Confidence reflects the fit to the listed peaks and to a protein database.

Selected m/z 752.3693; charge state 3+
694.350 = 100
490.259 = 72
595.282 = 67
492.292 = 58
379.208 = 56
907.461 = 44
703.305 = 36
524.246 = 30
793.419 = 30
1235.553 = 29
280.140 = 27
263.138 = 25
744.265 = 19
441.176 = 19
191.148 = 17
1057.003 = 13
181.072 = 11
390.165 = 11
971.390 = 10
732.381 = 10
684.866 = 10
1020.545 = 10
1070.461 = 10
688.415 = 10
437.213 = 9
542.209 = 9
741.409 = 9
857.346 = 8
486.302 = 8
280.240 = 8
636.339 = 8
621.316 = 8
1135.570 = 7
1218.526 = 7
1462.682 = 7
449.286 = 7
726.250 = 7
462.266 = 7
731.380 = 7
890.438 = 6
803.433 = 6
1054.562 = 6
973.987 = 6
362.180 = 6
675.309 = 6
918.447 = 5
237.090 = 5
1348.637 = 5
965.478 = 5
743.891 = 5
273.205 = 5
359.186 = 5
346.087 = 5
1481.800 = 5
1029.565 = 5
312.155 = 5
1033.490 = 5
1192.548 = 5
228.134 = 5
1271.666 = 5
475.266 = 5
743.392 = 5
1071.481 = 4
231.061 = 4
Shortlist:
1. [Carbamyl]-HVVLPVDDDSDLNVVASFDR (0.99)
Formula: C97H151N27O35 | Theoretical neutral mass: 2254.0866 Da | Mass error: -0.2 ppm | Intensity explained: 56% | Protein's organism: Homo sapiens | Order not shown by the fragments: P5-V6, F18-R20
Assigned peaks:
181.07  b1
228.13  LN internal
231.06  DD internal
280.14  b2
312.16  PVD internal
346.09  DDD internal
379.21  b3
437.21  y3
492.29  b4
524.25  y4
542.21  PVDDD internal
595.28  y5
688.42  b6
694.35  y6
793.42  y7
803.43  b7
890.44  y8-NH3
907.46  y8
1020.55  y9
1033.49  b9
1135.57  y10
1235.55  b11
1348.64  b12
1462.68  b13

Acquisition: The sample was sourced from Homo sapiens. Sample details: strain: BT-474; material: cultured breast cancer cells; extract: full proteome, hydrophilic strong anion exchange fractionation; fraction: 22. Digestion was done with trypsin. How were the ions fragmented? By HCD.